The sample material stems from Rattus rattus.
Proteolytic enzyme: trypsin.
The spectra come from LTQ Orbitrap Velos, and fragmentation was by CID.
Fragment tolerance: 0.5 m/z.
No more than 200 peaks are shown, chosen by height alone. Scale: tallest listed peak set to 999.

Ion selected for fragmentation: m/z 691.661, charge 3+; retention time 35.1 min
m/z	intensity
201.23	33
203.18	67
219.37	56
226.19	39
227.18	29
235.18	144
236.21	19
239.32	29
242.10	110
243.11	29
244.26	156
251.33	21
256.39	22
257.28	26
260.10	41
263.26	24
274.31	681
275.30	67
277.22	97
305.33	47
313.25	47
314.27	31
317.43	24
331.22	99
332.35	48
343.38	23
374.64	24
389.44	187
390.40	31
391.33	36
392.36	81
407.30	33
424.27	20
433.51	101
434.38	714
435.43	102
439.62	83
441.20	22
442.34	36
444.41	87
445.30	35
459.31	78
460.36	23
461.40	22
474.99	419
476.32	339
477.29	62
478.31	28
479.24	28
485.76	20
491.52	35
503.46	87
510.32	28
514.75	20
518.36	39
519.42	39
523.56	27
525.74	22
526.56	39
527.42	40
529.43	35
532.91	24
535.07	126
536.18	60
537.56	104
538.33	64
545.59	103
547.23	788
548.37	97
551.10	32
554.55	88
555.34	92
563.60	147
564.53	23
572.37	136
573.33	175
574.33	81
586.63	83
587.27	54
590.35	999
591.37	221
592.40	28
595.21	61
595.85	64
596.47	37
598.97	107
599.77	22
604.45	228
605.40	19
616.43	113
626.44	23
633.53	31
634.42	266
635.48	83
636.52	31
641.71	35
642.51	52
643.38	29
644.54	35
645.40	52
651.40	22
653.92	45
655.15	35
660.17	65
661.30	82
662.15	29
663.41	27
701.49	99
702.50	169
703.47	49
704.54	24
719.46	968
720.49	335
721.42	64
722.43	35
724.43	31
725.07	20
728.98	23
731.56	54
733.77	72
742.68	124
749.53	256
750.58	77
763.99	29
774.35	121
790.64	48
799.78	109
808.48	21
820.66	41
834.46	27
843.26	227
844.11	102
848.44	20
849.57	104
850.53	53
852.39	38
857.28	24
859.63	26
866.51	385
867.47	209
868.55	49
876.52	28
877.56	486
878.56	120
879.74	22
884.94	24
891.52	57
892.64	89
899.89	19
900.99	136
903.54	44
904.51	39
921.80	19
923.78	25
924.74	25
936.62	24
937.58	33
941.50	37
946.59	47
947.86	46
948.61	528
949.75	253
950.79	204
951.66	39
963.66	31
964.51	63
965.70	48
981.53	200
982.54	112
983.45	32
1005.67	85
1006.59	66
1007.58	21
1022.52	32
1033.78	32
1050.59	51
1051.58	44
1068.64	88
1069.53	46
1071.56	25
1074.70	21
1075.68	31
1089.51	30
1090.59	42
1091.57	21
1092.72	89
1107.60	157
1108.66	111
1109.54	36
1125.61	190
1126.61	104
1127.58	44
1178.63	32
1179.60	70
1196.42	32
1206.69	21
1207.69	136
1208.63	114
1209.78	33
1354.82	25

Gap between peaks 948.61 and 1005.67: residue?
The gap is 57.06, which matches glycine (G), residue mass 57.02.

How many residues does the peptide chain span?
Number of residues: 16.

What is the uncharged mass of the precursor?
Computed: 2071.961 Da. Method: (m/z − 1.00728) × 3.

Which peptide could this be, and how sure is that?
(itraq8)-ELSDQAGSDFENSDVR
Conf.: 99%

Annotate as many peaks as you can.
y2	274.31
y3	389.44
y3 iso1	390.40
b1	434.38
b1 iso1	435.43
b6^2	474.99
y4	476.32
y4 iso1	477.29
a2	519.42
y9^2	535.07
b8^2	547.23
y10^2	563.60
y5-H2O	572.37
y5-NH3	573.33
y5-NH3 iso1	574.33
y5	590.35
y5 iso1	591.37
y11^2	598.97
b9^2	604.45
b3-H2O	616.43
b3	634.42
b3 iso1	635.48
y6	719.46
b11^2	742.68
b4	749.53
b4 iso1	750.58
b12^2	799.78
b13^2	843.26
a5 or y7-NH3	849.57
y7	866.51
y7 iso1	867.47
b5	877.56
b5 iso1	878.56
b6	948.61
b6 iso1	949.75
y8	981.53
y8 iso1	982.54
b7	1005.67
b7 iso1	1006.59
y9	1068.64
y9 iso1	1069.53
b8	1092.72
y10-H2O	1107.60
y10-H2O iso1	1108.66
y10	1125.61
y10 iso1	1126.61
b9	1207.69
b9 iso1	1208.63
b10	1354.82

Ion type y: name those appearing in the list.
y2, y3, y4, y5, y6, y7, y8, y9, y10 and y11.